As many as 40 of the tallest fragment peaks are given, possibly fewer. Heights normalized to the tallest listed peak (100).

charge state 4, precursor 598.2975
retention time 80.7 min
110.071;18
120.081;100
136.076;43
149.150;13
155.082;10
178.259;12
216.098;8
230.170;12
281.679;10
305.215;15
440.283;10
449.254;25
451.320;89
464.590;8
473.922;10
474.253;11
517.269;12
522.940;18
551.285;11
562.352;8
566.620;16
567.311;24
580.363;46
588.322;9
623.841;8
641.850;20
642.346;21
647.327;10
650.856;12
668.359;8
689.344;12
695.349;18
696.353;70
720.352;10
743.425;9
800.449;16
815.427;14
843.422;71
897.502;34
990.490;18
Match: [+304.2071]-FDEFFSQGC[+57.0215]APGYEK[+304.2071]
Estimated confidence: near certain
Molecular formula: C97[13C]14H158N20[15N]4O32S
Error: +2.6 ppm
Matched intensity: 70%
Bonds covered: 9 of 14
Neutral mass: 2389.161 Da
Explained peaks: 120.081 = imm. F, 451.320 = y1, 843.422 = b4, 696.353 = b3, 580.363 = y2, 136.076 = imm. Y, 897.502 = y5, 449.254 = y5++, 567.311 = b2, 990.490 = b5, 800.449 = y4, 305.215 = whole tag, 815.427 = a4, 281.679 = y2-H2O++, 155.082 = PG internal, 743.425 = y3, 562.352 = y2-H2O, 668.359 = a3, 216.098 = SQ internal

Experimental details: The sample comes from Mus musculus. The enzyme used for digestion was trypsin. Fragment spectra were generated by HCD and measured on Orbitrap Fusion Lumos.